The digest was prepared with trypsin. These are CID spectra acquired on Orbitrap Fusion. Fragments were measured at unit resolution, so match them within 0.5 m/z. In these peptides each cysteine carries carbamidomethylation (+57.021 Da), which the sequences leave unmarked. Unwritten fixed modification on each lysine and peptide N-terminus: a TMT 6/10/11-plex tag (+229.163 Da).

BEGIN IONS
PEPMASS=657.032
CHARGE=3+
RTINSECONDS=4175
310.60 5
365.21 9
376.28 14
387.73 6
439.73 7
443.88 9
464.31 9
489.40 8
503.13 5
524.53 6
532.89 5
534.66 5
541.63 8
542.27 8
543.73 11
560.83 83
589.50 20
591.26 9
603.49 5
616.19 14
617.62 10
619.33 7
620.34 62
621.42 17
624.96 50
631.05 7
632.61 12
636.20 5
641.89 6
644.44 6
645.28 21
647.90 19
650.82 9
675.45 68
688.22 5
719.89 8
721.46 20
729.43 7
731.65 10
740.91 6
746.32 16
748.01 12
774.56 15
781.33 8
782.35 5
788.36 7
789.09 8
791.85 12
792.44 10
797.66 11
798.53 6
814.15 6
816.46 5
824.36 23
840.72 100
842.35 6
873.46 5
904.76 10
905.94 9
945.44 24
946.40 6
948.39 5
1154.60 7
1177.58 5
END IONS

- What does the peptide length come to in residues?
  The peptide is 15 residues long.

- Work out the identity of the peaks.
  y1 376.28; b8-H2O++ 443.88; b3 503.13; b9++ 532.89; b10++ 589.50; a5 619.33; y3 620.34; y3 isotope 621.42; b11++ 624.96; b12++ 675.45; y4 721.46; b6 746.32; b14-H2O++ 788.36; y5 792.44; b14++ 797.66; b10 1177.58

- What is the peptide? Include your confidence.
  AMASGVSACLATPFK
Confidence: confident
Competing matches: nothing close

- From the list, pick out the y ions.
  y1, y3, y4 and y5.

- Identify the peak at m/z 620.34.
  Peak m/z 620.34 -> y3: the last 3 residues (PFK), charge 1+.